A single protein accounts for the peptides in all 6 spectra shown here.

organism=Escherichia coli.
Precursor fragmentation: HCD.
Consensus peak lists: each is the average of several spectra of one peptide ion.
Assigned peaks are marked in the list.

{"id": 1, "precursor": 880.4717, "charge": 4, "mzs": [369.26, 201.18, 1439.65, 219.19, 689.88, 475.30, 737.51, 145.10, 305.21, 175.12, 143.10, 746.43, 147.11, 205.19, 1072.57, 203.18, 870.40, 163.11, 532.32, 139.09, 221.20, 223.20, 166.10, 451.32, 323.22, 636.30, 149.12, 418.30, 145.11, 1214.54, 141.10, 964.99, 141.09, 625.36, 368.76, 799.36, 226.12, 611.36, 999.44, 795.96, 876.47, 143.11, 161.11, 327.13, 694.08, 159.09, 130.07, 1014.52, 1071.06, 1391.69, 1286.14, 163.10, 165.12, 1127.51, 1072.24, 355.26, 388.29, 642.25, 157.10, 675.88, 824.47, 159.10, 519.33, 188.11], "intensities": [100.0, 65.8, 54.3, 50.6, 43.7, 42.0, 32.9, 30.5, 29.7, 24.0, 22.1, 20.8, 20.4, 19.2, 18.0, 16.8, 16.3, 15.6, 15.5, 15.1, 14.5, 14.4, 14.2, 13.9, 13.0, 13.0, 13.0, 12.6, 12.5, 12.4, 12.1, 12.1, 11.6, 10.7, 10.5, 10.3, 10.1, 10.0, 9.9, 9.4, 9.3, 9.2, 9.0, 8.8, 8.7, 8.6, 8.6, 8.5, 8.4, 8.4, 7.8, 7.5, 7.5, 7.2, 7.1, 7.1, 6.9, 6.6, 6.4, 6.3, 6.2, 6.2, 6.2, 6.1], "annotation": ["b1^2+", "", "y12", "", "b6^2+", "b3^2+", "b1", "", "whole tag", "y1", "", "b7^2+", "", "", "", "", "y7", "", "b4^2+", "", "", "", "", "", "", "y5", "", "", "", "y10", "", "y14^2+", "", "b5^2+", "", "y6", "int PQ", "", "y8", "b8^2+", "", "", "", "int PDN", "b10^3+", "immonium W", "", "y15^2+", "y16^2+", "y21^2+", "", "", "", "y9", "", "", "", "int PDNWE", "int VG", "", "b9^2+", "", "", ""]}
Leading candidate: (+304.21)-K(+304.21)PDNWEIVGK(+304.21)PQSQEAYGC(+57.02)MLR
Chance of being right: 99%
Alternatives: -

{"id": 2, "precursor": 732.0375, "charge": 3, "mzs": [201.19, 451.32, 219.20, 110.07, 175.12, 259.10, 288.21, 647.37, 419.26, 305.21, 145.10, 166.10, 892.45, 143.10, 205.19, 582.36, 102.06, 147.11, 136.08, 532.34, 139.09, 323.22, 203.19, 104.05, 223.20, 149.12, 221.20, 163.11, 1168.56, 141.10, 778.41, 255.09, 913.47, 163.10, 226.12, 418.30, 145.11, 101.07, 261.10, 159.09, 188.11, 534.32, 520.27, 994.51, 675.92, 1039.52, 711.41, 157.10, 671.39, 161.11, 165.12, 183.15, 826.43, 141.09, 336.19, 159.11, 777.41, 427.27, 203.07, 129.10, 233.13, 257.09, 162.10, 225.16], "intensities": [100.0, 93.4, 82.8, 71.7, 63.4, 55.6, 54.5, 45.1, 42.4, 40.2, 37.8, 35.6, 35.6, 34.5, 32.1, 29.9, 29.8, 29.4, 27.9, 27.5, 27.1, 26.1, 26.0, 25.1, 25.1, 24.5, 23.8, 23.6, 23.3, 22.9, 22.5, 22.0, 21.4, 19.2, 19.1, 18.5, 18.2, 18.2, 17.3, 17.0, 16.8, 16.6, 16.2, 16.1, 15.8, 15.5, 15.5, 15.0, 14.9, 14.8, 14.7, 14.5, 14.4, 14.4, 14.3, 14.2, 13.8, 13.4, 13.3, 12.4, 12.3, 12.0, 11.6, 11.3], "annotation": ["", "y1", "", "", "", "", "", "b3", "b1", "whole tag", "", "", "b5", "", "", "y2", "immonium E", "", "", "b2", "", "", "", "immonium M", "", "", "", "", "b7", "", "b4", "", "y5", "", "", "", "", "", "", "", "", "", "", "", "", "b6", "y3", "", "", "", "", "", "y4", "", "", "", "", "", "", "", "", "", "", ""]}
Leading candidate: (+304.21)-NLN(+0.98)MNFELSDEMK(+304.21)
Chance of being right: 99%
Alternatives: -

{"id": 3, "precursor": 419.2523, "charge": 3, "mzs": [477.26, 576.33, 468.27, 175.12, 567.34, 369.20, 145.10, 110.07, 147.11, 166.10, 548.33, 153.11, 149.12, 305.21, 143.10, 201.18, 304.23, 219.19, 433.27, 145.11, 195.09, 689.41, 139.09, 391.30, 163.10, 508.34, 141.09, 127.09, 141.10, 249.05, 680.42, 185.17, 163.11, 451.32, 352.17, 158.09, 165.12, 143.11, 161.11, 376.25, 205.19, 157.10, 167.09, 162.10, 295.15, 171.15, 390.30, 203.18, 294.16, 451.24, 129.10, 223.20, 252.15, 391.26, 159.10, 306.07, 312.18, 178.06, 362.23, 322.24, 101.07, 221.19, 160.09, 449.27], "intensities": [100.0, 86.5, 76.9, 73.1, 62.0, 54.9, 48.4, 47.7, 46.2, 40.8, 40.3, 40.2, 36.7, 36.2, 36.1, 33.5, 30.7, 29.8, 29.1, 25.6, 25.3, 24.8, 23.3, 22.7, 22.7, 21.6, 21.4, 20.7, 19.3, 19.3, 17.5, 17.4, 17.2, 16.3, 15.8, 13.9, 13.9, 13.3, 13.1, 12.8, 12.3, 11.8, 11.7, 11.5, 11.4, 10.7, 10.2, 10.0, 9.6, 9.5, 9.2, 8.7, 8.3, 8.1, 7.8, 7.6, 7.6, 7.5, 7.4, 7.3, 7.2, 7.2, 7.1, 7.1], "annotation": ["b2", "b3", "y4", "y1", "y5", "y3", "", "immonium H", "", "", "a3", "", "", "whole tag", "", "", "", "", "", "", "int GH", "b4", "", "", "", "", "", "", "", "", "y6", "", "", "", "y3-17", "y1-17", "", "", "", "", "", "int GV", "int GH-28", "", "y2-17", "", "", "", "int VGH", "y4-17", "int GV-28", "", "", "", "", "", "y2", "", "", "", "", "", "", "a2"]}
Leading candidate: (+304.21)-N(+0.98)GVIVVGHR
Chance of being right: 99%
Alternatives: -

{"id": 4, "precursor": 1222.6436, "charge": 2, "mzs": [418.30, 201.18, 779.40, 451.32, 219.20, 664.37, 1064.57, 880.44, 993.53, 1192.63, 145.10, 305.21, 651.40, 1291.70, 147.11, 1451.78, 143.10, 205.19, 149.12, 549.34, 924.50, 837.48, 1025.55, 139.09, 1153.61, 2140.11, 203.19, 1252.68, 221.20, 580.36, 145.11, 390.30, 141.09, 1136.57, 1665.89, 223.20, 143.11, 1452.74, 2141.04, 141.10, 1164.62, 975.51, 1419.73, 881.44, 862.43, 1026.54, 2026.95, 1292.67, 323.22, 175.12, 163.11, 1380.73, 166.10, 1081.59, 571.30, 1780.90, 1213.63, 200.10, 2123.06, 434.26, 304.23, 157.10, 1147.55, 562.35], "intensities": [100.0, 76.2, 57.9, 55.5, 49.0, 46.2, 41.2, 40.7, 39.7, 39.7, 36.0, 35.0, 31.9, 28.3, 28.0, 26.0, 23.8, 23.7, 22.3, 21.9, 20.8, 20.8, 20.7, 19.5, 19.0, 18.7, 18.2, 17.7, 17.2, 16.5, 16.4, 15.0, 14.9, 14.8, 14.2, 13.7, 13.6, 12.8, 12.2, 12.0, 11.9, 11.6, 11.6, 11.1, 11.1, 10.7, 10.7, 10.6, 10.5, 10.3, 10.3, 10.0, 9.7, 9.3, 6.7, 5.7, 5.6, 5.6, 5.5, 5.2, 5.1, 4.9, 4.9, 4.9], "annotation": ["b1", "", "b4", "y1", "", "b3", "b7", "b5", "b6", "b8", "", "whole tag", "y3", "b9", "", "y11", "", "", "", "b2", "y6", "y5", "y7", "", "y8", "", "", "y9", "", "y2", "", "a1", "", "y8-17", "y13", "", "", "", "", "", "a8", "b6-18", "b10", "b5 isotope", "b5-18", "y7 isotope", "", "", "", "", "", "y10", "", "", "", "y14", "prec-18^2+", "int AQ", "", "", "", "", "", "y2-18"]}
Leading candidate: (+304.21)-LMDDTIAQVQTSGEAEK(+304.21)
Chance of being right: 99%
Alternatives: -

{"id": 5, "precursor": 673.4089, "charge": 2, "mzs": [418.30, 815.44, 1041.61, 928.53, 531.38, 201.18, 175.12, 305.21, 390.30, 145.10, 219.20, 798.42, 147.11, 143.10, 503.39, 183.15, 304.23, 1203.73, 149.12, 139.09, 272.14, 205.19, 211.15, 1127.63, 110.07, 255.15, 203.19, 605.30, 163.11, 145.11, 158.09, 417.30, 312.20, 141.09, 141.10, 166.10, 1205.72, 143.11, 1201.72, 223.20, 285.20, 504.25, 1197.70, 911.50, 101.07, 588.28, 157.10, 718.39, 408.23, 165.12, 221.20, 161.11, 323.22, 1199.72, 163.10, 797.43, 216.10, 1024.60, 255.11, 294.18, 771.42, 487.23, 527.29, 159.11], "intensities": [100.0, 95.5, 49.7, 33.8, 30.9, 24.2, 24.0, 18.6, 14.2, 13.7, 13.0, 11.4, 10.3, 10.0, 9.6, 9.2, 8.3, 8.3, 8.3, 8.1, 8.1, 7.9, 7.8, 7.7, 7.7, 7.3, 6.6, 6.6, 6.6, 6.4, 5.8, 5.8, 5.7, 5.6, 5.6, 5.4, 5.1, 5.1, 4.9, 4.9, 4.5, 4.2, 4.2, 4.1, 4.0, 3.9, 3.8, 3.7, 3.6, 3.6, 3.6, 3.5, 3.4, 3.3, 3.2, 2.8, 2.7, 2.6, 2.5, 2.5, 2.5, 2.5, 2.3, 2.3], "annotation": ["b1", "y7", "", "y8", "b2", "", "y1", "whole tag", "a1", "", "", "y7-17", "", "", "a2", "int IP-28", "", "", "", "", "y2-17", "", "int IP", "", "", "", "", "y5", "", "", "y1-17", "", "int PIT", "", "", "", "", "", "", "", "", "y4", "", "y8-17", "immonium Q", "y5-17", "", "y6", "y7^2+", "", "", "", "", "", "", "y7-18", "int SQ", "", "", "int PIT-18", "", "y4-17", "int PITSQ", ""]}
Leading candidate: (+304.21)-LIPITSQNR
Chance of being right: 99%
Alternatives: -

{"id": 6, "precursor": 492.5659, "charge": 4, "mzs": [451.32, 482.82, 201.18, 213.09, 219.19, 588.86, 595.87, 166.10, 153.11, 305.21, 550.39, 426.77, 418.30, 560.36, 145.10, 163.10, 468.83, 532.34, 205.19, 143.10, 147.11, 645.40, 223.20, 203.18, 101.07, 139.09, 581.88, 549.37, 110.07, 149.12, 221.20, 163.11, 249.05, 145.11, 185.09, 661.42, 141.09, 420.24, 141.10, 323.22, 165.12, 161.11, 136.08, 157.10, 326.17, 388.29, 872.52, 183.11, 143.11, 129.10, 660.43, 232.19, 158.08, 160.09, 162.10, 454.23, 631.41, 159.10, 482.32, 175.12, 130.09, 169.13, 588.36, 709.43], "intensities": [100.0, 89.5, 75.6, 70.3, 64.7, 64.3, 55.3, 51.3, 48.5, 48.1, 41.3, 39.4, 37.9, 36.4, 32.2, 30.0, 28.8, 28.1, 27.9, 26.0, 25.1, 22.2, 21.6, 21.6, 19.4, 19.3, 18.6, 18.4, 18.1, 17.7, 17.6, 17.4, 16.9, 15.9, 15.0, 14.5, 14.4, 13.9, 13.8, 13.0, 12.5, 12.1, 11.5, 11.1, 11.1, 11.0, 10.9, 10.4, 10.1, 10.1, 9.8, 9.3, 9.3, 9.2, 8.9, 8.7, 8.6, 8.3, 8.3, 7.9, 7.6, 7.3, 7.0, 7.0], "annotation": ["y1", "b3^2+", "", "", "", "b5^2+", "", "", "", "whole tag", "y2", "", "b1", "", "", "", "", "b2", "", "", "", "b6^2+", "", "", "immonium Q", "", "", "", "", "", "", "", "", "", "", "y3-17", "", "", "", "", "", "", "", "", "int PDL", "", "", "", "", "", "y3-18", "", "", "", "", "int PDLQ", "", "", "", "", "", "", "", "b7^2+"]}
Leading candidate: (+304.21)-LNK(+304.21)PDLQVK(+304.21)
Chance of being right: 99%
Alternatives: -

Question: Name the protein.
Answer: Glutamate/aspartate import solute-binding protein (gltI, P37902).

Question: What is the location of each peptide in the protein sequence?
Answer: NGVIVVGHR (39-47), LNKPDLQVK (81-89), LIPITSQNR (90-98), KPDNWEIVGKPQSQEAYGCMLR (218-239), LMDDTIAQVQTSGEAEK (248-264), NLNMNFELSDEMK (278-290).

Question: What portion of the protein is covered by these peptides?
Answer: 79 out of 302 residues (26%).